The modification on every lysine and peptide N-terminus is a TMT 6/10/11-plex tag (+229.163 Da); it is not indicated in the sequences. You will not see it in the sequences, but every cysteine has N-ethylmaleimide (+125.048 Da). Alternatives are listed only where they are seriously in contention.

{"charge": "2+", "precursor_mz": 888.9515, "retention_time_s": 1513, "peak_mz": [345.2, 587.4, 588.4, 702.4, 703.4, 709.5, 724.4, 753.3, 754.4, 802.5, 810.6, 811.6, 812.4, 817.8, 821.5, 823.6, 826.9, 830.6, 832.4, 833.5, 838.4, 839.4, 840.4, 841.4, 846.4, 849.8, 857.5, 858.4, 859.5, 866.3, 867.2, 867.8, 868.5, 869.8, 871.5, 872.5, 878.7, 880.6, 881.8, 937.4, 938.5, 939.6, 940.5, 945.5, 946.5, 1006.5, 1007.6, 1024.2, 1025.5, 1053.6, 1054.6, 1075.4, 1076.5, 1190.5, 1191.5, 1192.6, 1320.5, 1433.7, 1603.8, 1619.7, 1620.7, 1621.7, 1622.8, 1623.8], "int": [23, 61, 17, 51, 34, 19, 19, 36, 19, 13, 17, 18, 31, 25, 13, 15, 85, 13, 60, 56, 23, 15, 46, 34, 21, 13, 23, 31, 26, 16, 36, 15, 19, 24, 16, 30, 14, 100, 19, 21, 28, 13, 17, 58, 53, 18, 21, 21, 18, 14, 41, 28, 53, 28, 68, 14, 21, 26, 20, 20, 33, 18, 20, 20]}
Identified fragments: b1 345.2; b3 587.4; b3 M+1 588.4; b4 724.4; y6 753.3; y6 M+1 754.4; b5-NH3 821.5; b5 838.4; b5 M+1 839.4; y7 840.4; b6 937.4; b7-H2O 1006.5; b7-NH3 1007.6; y9 1053.6; y10 1190.5
What it could be:
1) DLEHNVSPGYNFR (prob. 0.99)
Theoretical neutral mass: 1775.8794 Da
Bonds covered: 6 of 12
Taxon: Mus musculus
Observed mass: 1775.888 Da
Stretches of unproven order: L2-E3, P8-R13

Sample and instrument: Sample origin: Mus musculus. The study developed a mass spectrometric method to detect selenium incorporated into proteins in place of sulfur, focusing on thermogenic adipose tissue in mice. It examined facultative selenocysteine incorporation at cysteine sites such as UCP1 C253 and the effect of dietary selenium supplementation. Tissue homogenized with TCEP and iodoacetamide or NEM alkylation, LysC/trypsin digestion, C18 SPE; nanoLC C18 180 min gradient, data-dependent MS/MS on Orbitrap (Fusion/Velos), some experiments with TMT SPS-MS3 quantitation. Digested with trypsin. Instrument used: LTQ Orbitrap Velos. Fragmentation used: CID. The fragment scans are low resolution (about ±0.5 m/z).